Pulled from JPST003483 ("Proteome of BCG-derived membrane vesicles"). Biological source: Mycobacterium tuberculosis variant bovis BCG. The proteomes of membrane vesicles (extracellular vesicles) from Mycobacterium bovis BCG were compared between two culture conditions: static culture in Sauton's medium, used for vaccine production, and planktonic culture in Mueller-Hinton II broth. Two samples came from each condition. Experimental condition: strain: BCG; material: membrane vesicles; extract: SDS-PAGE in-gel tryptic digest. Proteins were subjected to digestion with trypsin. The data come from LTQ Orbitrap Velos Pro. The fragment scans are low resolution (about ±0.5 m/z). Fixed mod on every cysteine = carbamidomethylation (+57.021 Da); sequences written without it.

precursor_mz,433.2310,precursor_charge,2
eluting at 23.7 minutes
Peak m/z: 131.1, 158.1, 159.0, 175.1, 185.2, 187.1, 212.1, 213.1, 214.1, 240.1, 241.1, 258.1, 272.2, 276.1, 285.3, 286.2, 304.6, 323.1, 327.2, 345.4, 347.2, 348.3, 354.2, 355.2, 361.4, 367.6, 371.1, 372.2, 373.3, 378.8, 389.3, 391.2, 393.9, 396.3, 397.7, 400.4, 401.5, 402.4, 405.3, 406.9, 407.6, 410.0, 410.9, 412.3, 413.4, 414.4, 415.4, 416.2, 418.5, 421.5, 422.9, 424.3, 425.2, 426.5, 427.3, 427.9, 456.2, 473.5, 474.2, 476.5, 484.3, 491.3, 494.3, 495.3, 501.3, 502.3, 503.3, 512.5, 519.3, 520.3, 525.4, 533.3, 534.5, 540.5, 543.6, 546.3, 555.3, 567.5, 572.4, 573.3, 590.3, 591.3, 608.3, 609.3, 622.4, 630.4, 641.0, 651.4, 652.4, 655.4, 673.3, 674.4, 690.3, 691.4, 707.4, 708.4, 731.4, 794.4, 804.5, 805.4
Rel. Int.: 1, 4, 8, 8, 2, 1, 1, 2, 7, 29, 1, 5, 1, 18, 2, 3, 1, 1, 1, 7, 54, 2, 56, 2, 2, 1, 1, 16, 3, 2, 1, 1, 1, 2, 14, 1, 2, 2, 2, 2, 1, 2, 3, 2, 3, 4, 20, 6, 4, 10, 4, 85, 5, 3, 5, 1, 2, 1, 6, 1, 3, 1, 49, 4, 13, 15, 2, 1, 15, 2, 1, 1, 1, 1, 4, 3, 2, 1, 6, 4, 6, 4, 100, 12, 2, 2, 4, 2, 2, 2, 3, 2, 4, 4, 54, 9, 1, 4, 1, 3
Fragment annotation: {"y1 +R": 175.1, "y2 +T": 276.1, "y3 +A": 347.2, "y4 +F": 494.3, "y5 +N": 608.3, "y6 +V": 707.4, "y6^2": 354.2, "y7 +S": 794.4, "y7^2": 397.7, "b2 +AS": 159.0, "b4 +VN": 372.2, "b5 +F": 519.3, "b7 +AT": 691.4, "y1-NH3": 158.1, "y6-NH3": 690.3, "b3-H2O": 240.1, "b5-H2O": 501.3, "b5-NH3": 502.3, "b7-H2O": 673.3, "parent-H2O^2": 424.3, "b4+i": 373.3, "y4+i": 495.3, "b5-NH3+i": 503.3, "b5+i": 520.3, "y5+i": 609.3, "y6+i": 708.4}
Call: ASVNFATR
Assignment confidence: 0.99
Error: +2.4 ppm
Share of listed intensity explained: 74%
Protein match: Cation-transporting P-type ATPase B (ctpB, P9WPT9)
Protein positions: 45-52
Order taken from the database: none